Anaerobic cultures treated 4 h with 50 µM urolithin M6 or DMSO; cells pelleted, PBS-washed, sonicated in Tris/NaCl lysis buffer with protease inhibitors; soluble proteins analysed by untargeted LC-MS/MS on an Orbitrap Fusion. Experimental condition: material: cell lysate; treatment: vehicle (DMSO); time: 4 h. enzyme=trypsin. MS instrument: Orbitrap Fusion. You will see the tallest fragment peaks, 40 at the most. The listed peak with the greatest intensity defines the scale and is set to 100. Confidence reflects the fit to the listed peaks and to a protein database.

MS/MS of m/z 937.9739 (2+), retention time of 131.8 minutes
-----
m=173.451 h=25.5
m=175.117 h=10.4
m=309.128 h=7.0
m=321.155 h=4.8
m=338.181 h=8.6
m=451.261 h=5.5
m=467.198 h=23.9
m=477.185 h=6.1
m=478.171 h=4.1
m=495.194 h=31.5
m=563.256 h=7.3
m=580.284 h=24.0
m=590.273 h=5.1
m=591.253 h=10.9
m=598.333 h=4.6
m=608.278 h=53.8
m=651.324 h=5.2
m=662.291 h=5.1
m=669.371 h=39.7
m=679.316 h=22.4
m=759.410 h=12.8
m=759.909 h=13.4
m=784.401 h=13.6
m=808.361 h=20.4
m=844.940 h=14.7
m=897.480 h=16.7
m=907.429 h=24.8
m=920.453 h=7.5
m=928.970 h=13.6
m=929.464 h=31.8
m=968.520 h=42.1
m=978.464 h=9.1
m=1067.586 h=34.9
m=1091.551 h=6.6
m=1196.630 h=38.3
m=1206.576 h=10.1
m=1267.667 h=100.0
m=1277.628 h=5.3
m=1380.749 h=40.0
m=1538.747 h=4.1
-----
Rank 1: ADGNHLAEVALDAFIYR [very high, 99%]
Mods: none; Formula: C84H127N23O26; Theoretical neutral mass: 1873.9323 Da; Mass error: +0.5 ppm; Explained intensity: 94%; Cleavages seen: 14 of 16; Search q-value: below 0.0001; Neutral mass: 1873.933 Da
Marked peaks: 175.117 y1, 309.128 int(GNH), 321.155 y2-NH3, 338.181 y2, 451.261 y3, 467.198 a5, 477.185 b5-H2O, 478.171 b5-NH3, 495.194 b5, 580.284 a6, 590.273 b6-H2O, 591.253 b6-NH3, 598.333 y4, 608.278 b6, 651.324 a7, 662.291 b7-NH3, 669.371 y5, 679.316 b7, 759.410 y13 2+, 759.909 y13 2+ isotope, 784.401 y6, 808.361 b8, 844.940 y15 2+, 897.480 y7, 907.429 b9, 928.970 prec-H2O 2+, 929.464 prec-NH3 2+, 968.520 y8, 978.464 b10, 1067.586 y9, 1091.551 b11, 1196.630 y10, 1206.576 b12, 1267.667 y11, 1380.749 y12